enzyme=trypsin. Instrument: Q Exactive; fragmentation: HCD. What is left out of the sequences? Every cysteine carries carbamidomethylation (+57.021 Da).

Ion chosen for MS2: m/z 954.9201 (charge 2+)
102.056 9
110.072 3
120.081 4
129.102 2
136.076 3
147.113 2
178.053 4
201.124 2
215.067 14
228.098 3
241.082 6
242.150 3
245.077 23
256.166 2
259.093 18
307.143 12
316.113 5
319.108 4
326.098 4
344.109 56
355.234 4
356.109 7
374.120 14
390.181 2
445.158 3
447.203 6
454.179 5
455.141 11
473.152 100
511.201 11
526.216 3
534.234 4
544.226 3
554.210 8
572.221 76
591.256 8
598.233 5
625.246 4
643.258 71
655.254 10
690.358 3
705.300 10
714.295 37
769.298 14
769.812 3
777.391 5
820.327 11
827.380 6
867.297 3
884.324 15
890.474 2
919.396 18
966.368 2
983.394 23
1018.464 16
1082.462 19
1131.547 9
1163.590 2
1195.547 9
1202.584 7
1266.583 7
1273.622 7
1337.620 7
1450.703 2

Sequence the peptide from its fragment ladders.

Precursor m/z 954.9201, charge 2+, neutral mass 1907.826 Da.

For the y series, read from the C-terminus and start from water plus a proton (19.018):
y1 147.113: +128.095 = K
y2 307.143: +160.030 = C(+57.02)
y3 454.179: +147.036 = M(+15.99)
y4 511.201: +57.022 = G
y5 598.233: +87.032 = S
y6 655.254: +57.021 = G
y7 769.298: +114.044 = N
y8 884.324: +115.026 = D
y9 983.394: +99.070 = V
y10 1082.462: +99.068 = V
y11 1195.547: +113.085 = L/I
y12 1266.583: +71.036 = A
y13 1337.620: +71.037 = A
From the final y ion to the whole peptide (MH+): 571.21 = an unread stretch

The b series goes from the N-terminus, and its starting value is a proton (1.007):
b(n) 215.067: +214.060 = an unread stretch
b(n) 344.109: +129.042 = E
b(n) 473.152: +129.043 = E
b(n) 572.221: +99.069 = V
b(n) 643.258: +71.037 = A
b(n) 714.295: +71.037 = A
b(n) 827.380: +113.085 = L/I

That gives [214.060]EEVAALVVDNGSGM[Oxidation]CK; these steps do not settle the rest. Any L could be I.

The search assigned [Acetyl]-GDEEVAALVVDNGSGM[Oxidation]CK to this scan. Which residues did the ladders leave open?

214.060 Da is [Acetyl]-GD, whose residues add up to 214.059.
The peptide's calculated mass is 1907.824 Da.

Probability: 0.99
What each peak is: 473.152: b4+ | 572.221: b5+ | 643.258: b6+ | 344.109: b3+ | 714.295: b7+ | 245.077: int DE | 983.394: y9+ | 1082.462: y10+ | 919.396: y9-CH4SO+ | 259.093: int EE | 1018.464: y10-CH4SO+ | 884.324: y8+ | 215.067: b2+ | 769.298: y7+ | 374.120: int DEE | 307.143: y2+ | 455.141: b4-H2O+ | 820.327: y8-CH4SO+ | 511.201: y4+ | 705.300: y7-CH4SO+ | 655.254: y6+ | 102.056: Imm-E | 1195.547: y11+ | 1131.547: y11-CH4SO+ | 554.210: b5-H2O+ | 591.256: y6-CH4SO+ | 1273.622: y13-CH4SO+ | 1266.583: y12+ | 1337.620: y13+ | 356.109: int DEE-H2O | 1202.584: y12-CH4SO+ | 241.082: int EE-H2O | 827.380: b8+ | 447.203: y4-CH4SO+ | 316.113: a3+ | 454.179: y3+ | 598.233: y5+ | 326.098: b3-H2O+ | 625.246: b6-H2O+ | 534.234: y5-CH4SO+ | 355.234: int VAAL | 242.150: int VAA | 544.226: a5+ | 445.158: a4+ | 867.297: y8-NH3+ | 256.166: int AAL | 966.368: y9-NH3+ | 147.113: y1+ | 390.181: y3-CH4SO+ | 129.102: y1-H2O+